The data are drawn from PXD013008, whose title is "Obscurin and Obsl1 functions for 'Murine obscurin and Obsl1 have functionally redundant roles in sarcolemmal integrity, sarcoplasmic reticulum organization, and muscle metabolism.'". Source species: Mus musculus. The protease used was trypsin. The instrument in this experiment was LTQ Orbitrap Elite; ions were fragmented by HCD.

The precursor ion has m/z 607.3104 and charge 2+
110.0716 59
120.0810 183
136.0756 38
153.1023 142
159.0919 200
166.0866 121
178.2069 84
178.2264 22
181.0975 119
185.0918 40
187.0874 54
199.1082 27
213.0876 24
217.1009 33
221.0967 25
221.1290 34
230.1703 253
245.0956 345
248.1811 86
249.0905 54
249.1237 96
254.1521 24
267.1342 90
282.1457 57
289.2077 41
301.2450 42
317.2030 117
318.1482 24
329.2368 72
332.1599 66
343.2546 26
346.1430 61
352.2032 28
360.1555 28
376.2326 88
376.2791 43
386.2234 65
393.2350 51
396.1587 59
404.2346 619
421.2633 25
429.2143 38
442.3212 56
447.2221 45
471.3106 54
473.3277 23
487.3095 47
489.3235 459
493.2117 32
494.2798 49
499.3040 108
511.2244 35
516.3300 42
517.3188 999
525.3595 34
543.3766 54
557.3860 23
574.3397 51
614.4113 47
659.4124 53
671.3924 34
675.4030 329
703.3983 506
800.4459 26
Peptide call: [+229.1629]-SSLWPM[+15.9949]TF
How sure: 99%
Modifications: a TMT 6/10/11-plex tag on the N-terminus and oxidation on M6
Formula: C54[13C]4H85N10[15N]O15S
Intensity explained: 72%
Cleavages seen: 7 of 7
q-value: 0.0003
Neutral mass: 1212.606 Da
Peptide ends: one end was not made by the enzyme
Residues whose order the peaks leave open: none
Explained peaks: 166.0866 [y1], 267.1342 [y2], 511.2244 [y4], 317.2030 [b1], 404.2346 [b2], 517.3188 [b3], 703.3983 [b4], 800.4459 [b5], 249.1237 [y2-H2O], 396.1587 [y3-H2O], 447.2221 [y4-CH4SO], 493.2117 [y4-H2O], 386.2234 [b2-H2O], 499.3040 [b3-H2O], 289.2077 [a1], 489.3235 [a3], 675.4030 [a4], 217.1009 [internal PM[+15.9949]-CO], 221.0967 [internal M[+15.9949]T-CO], 245.0956 [internal PM[+15.9949]], 249.0905 [internal M[+15.9949]T], 346.1430 [internal PM[+15.9949]T], 120.0810 [imm(F)], 159.0919 [imm(W)], 230.1703 [cleaved tag]